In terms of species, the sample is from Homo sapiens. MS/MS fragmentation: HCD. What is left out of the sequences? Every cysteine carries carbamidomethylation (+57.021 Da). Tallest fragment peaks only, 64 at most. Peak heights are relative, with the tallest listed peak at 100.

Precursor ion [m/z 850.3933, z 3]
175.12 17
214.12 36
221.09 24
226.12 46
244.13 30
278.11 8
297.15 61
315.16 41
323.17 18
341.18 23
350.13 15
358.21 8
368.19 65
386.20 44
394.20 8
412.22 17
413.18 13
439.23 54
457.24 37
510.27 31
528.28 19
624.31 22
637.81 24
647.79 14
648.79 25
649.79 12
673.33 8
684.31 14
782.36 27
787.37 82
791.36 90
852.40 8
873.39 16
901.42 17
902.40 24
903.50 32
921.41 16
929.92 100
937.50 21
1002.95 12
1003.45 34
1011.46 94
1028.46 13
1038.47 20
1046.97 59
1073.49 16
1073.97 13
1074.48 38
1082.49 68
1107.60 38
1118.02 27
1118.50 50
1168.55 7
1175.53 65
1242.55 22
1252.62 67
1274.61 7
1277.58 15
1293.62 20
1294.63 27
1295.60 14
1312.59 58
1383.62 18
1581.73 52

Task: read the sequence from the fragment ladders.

The 3+ precursor at m/z 850.3933 corresponds to a neutral mass of 2548.158 Da.

y series (read from the C-terminus; start 19.018, water plus a proton):
y1 175.12: +156.10 = R
y? 624.31: +449.19 = unidentified residues
y? 787.37: +163.06 = Y
y? 902.40: +115.03 = D
y? 1003.45: +101.05 = T
y? 1074.48: +71.03 = A
y? 1175.53: +101.05 = T
y? 1312.59: +137.06 = H
y? 1383.62: +71.03 = A
y? 1581.73: +198.11 = possibly P + T (order not shown)
Between the last y ion and the whole peptide (MH+): 967.44 = unidentified residues

From a start of one proton (1.007), the b ions read from the N-terminal end:
b? 214.12: +213.11 = possibly G + R, or N + V (order not shown)
b? 315.16: +101.04 = T
b? 386.20: +71.04 = A
b? 457.24: +71.04 = A
b? 528.28: +71.04 = A

Between the cleavages of b 528.28 and y 1581.73, by the precursor mass: 440.16 = unidentified residues

These steps get as far as <213.11>TAAA<440.16><198.11>AHTATDY<449.19>R, leaving the gaps open.

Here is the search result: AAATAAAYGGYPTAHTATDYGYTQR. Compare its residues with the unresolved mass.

213.11: AAA, 213.111 by calculation
440.16: YGGY, 440.170 by calculation
198.11: PT, 198.100 by calculation
449.19: GYTQ, 449.191 by calculation
Its calculated mass is 2548.162 Da, and the precursor gives 2548.158.

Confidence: 99%
Peak labels: y1 = 175.12 | b3 = 214.12 | internal YG = 221.09 | internal AAT-H2O = 226.12 | internal AAT = 244.13 | internal YGG = 278.11 | b4-H2O = 297.15 | b4 = 315.16 | a5 = 358.21 | b5-H2O = 368.19 | b5 = 386.20 | b6-H2O = 439.23 | b6 = 457.24 | b7-H2O = 510.27 | b7 = 528.28 | y5 = 624.31 | y11-H2O²⁺ = 647.79 | b8-H2O = 673.33 | y14-H2O²⁺ = 782.36 | y6 = 787.37 | y14²⁺ = 791.36 | y16²⁺ = 901.42 | y7 = 902.40 | y17-NH3²⁺ = 921.41 | y17²⁺ = 929.92 | y18-NH3²⁺ = 1002.95 | y8 = 1003.45 | y18²⁺ = 1011.46 | y19-NH3²⁺ = 1038.47 | y19²⁺ = 1046.97 | b22²⁺ = 1073.49 | y20-NH3²⁺ = 1073.97 | y9 = 1074.48 | y20²⁺ = 1082.49 | y21²⁺ = 1118.02 | y22²⁺ = 1168.55 | y10 = 1175.53 | y11 = 1312.59 | y12 = 1383.62 | y14 = 1581.73